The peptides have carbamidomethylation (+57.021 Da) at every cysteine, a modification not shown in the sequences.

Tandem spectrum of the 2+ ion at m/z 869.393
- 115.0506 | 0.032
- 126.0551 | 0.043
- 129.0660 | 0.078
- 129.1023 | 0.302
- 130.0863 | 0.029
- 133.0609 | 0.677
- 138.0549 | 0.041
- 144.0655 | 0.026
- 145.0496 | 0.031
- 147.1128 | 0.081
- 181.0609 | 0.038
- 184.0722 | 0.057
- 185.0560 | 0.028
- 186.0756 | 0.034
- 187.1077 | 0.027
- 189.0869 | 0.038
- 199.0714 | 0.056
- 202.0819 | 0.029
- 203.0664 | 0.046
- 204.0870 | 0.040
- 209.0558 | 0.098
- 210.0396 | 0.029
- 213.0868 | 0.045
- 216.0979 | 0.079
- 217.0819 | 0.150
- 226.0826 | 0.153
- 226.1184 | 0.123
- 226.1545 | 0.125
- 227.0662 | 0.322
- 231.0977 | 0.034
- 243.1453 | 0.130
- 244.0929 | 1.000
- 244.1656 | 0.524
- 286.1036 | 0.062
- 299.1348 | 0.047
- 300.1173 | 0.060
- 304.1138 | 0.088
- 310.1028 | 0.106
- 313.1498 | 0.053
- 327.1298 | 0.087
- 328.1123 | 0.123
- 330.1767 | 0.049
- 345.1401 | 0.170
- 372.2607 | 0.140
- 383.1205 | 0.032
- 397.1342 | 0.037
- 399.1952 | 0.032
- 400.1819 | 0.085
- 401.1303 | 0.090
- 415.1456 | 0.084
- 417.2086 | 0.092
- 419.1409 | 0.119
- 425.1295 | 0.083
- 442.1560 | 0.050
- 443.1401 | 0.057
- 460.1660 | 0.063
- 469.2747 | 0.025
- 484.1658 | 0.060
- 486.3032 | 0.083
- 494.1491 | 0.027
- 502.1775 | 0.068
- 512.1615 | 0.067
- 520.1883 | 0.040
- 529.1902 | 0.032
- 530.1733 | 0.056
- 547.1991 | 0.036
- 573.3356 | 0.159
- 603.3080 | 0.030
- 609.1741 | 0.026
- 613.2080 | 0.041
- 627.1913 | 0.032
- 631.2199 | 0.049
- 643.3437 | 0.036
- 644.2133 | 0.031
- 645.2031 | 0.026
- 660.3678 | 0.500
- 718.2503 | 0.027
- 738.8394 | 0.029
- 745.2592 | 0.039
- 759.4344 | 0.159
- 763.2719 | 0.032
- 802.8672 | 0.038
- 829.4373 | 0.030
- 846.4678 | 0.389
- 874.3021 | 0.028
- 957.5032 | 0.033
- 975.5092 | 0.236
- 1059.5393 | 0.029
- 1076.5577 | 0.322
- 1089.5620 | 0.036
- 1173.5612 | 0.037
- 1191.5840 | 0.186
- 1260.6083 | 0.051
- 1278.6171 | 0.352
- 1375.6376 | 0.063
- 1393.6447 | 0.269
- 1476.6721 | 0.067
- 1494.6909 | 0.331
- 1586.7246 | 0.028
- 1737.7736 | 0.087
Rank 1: DQTDSDTESVSSNKPK - 99%
Chemical formula: C68H112N20O33
Intensity explained: 76%
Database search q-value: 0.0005
What each peak is: 147.1128 is y1, 244.1656 is y2, 372.2607 is y3, 486.3032 is y4, 573.3356 is y5, 660.3678 is y6, 759.4344 is y7, 846.4678 is y8, 975.5092 is y9, 1076.5577 is y10, 1191.5840 is y11, 1278.6171 is y12, 1393.6447 is y13, 1494.6909 is y14, 244.0929 is b2, 345.1401 is b3, 460.1660 is b4, 547.1991 is b5, 763.2719 is b7, 129.1023 is y1-H2O, 130.0863 is y1-NH3, 226.1545 is y2-H2O, 469.2747 is y4-NH3, 643.3437 is y6-NH3, 829.4373 is y8-NH3, 957.5032 is y9-H2O, 1059.5393 is y10-NH3, 1260.6083 is y12-H2O, 1375.6376 is y13-H2O, 1476.6721 is y14-H2O, 738.8394 is y14-H2O^2, 802.8672 is y15-H2O^2, 226.0826 is b2-H2O, 227.0662 is b2-NH3, 327.1298 is b3-H2O, 328.1123 is b3-NH3, 442.1560 is b4-H2O, 443.1401 is b4-NH3, 529.1902 is b5-H2O, 530.1733 is b5-NH3, 644.2133 is b6-H2O, 645.2031 is b6-NH3, 745.2592 is b7-H2O, 874.3021 is b8-H2O, 216.0979 is a2, 1737.7736 is p, 184.0722 is int SN-H2O, 185.0560 is int DS-H2O, 187.1077 is int SV, 189.0869 is int TD-CO, 199.0714 is int TD-H2O, 202.0819 is int SN, 203.0664 is int DS, 213.0868 is int TE-H2O, 217.0819 is int TD, 231.0977 is int TE, 243.1453 is int NK, 286.1036 is int TDS-H2O, 304.1138 is int TDS, 330.1767 is int SNK, 417.2086 is int SSNK, 419.1409 is int TDSD

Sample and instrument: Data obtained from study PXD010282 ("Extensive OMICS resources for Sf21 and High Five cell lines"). The study covers Spodoptera frugiperda and Trichoplusia ni. Recorded for this sample: strain: Sf21; material: cells; extract: tryptic peptides, high pH reversed-phase prefractionated; method: MaxQuant Andromeda peak list, HCD FTMS. Protein digestion was performed with trypsin. Multiply charged fragments may be listed at their singly charged m/z, since the data were charge-deconvoluted.